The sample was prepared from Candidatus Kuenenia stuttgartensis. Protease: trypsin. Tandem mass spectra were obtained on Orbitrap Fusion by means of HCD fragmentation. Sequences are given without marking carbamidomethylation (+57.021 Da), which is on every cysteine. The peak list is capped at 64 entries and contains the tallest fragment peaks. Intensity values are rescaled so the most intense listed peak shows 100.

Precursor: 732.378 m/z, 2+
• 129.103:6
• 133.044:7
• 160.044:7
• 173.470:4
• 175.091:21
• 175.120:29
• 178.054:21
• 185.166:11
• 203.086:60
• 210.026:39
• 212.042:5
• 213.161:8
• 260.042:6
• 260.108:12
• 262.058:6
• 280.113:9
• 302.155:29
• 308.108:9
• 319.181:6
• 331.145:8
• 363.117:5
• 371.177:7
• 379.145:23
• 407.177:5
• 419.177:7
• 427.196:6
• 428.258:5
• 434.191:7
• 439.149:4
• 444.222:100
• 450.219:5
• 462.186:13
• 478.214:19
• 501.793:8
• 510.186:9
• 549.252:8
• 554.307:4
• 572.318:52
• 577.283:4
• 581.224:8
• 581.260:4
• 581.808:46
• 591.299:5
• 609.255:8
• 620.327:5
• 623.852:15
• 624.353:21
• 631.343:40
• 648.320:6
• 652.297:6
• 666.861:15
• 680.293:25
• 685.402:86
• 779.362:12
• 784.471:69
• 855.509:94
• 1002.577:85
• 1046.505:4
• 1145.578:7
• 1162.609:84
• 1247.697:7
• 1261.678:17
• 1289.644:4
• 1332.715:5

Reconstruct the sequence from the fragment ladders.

Taking the precursor at m/z 732.378 with its charge of 2+, we get a neutral mass of 1462.741 Da.

y series (read from the C-terminus; start 19.018, water plus a proton):
y1 175.120: +156.102 = R
y 444.222: +269.102 = residues left unassigned
y 572.318: +128.096 = K
y 685.402: +113.084 = L/I
y 784.471: +99.069 = V
y 855.509: +71.038 = A
y 1002.577: +147.068 = F
y 1162.609: +160.032 = C(+57.02)
y 1261.678: +99.069 = V
y 1332.715: +71.037 = A
Last y ion to MH+: 131.03 = M

b series, N-terminal residue first, counted from a proton (1.007):
b2 203.086: +202.079 = possibly A + M, or D + S, or T + T (order not shown)
b3 302.155: +99.069 = V
b4 462.186: +160.031 = C(+57.02)
b5 609.255: +147.069 = F
b6 680.293: +71.038 = A
b7 779.362: +99.069 = V
b 1289.644: +510.282 = residues left unassigned
Interval from the last b ion to the full peptide (MH+ less H2O): 156.09 = R

What the steps support is MAVCFAVLK[gap 269.102]R; they leave the rest open. Any L could be I.

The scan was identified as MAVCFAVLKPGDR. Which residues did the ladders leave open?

269.102 Da is PGD, whose residues add up to 269.101.
Calculated mass 1462.742 Da; observed 1462.741 Da.

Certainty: 0.99
Assignments:
444.22,y4
855.51,y8
685.40,y6
1002.58,y9
1162.61,y10
784.47,y7
203.09,b2
572.32,y5
581.81,y10(2+)
631.34,y11(2+)
302.16,b3
175.12,y1
680.29,b6
379.15,int. CFA
175.09,a2
478.21,int. AVCF
1261.68,y11
666.86,y12(2+)
462.19,b4
779.36,b7
260.11,int. VC
185.17,int. VL-28
308.11,int. CF
280.11,int. CF-28
501.79,y9(2+)
213.16,int. VL
609.26,b5
331.15,int. AVC
1145.58,y10-17
133.04,C(cam) immonium
434.19,a4
427.20,y4-17
652.30,a6
428.26,y8(2+)
1332.72,y12
407.18,int. VCF
554.31,y5-18
1289.64,b12
581.26,a5